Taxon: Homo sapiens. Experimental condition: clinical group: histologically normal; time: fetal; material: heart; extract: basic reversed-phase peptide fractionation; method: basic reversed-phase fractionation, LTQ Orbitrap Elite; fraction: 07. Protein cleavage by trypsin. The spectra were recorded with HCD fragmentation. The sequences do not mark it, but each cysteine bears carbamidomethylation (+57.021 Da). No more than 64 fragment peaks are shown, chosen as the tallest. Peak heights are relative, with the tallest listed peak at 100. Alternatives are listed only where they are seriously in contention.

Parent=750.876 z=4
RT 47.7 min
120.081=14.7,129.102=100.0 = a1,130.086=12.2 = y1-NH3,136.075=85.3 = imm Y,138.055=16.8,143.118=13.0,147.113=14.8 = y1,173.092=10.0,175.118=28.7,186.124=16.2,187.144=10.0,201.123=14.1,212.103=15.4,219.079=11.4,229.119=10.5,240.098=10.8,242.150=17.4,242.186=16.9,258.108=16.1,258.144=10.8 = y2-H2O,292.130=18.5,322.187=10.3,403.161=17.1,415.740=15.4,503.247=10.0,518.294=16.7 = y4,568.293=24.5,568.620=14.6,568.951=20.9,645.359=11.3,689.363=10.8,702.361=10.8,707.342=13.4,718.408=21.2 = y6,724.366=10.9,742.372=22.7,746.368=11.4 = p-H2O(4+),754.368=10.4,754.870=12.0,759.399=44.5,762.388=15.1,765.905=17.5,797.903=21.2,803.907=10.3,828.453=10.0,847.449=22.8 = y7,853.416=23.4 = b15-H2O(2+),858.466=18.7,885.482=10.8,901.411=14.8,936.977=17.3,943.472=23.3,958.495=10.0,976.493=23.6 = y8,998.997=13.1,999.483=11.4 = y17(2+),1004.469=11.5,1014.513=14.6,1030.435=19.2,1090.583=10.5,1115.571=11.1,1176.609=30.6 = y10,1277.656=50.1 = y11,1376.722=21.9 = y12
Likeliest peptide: (carb)-LKTSTSNVEQYQAMVTSLEESLNKEK 90%
Explained intensity: 38%
Cleavages seen: 9 of 25
Source protein: Nucleoprotein TPR (TPR, P12270)
Species: Homo sapiens